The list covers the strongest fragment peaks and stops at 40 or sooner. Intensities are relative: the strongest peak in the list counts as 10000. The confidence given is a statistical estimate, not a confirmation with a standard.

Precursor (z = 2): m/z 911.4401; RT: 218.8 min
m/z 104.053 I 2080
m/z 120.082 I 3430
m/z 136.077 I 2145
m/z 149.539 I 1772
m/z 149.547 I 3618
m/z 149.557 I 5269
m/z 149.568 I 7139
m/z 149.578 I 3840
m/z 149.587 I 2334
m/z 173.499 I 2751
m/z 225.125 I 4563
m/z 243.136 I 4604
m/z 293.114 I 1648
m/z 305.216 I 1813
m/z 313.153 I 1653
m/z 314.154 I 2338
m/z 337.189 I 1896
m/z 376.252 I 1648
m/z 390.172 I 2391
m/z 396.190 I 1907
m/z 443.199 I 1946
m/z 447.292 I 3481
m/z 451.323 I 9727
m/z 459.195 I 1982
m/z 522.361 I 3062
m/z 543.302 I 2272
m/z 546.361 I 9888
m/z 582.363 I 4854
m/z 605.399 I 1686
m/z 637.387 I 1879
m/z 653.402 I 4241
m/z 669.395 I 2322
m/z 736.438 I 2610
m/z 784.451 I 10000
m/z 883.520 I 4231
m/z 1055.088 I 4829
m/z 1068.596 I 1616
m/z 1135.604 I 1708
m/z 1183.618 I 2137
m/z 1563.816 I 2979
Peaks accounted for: 451.323 (y1 +K(+304.21)) | 582.363 (y2 +M) | 653.402 (y3 +A) | 784.451 (y4 +M) | 883.520 (y5 +V) | 1068.596 (y8 +GGA) | 243.136 (b2 +(+42.01)-SI) | 390.172 (b3 +M(+15.99)) | 225.125 (b2-H2O) | 459.195 (b4-H2O) | 104.053 (immonium M) | 136.077 (immonium Y) | 305.216 (tag ion)
Peptide call: (+42.01)-SIM(+15.99)SYNGGAVMAMK(+304.21) - 90%
Monoisotopic mass: 1820.8796 Da
Mass error: -7.6 ppm
Backbone bonds with an ion: 8 of 13

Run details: Species: Mus musculus. The sample was digested using trypsin. Recorded with HCD fragmentation (instrument: Orbitrap Fusion).